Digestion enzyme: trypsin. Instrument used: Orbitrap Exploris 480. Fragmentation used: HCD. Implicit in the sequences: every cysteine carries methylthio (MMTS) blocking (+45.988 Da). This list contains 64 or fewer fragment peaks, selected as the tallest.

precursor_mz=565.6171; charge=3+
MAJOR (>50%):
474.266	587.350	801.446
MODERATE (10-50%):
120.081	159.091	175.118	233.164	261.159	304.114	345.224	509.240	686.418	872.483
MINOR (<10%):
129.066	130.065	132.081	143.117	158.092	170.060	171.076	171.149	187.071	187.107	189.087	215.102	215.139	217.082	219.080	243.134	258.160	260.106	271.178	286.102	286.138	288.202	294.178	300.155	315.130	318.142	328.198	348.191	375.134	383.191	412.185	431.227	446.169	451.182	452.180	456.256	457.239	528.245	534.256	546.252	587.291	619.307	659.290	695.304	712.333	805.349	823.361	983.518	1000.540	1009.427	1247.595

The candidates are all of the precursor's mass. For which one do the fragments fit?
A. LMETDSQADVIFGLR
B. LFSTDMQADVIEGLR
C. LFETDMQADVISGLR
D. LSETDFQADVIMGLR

B
b and y ions matched to peaks: 4 for A, 15 for B, 4 for C and 3 for D.

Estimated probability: 99%
Labelled peaks: Imm-F (120.081); y1-NH3 (158.092); internal-ST-H2O (171.076); y1 (175.118); internal-AD (187.071); internal-DV-CO (187.107); internal-ST (189.087); internal-DV (215.102); internal-IE-CO (215.139); internal-TD (217.082); a2 (233.164); internal-IE (243.134); internal-MQ (260.106); b2 (261.159); y2-NH3 (271.178); internal-STD-H2O (286.102); internal-ADV (286.138); y2 (288.202); y5(2+) (294.178); internal-IEG (300.155); internal-STD (304.114); internal-QAD (315.130); y3-NH3 (328.198); y3 (345.224); b3 (348.191); internal-DMQ (375.134); b4-H2O (431.227); internal-DMQA (446.169); internal-FSTD (451.182); y4-H2O (456.256); y4-NH3 (457.239); y4 (474.266); b5-H2O (546.252); y5 (587.350); y6 (686.418); b6 (695.304); y7 (801.446); b7-H2O (805.349); b7 (823.361); y8 (872.483); y9-NH3 (983.518); y9 (1000.540); b9 (1009.427)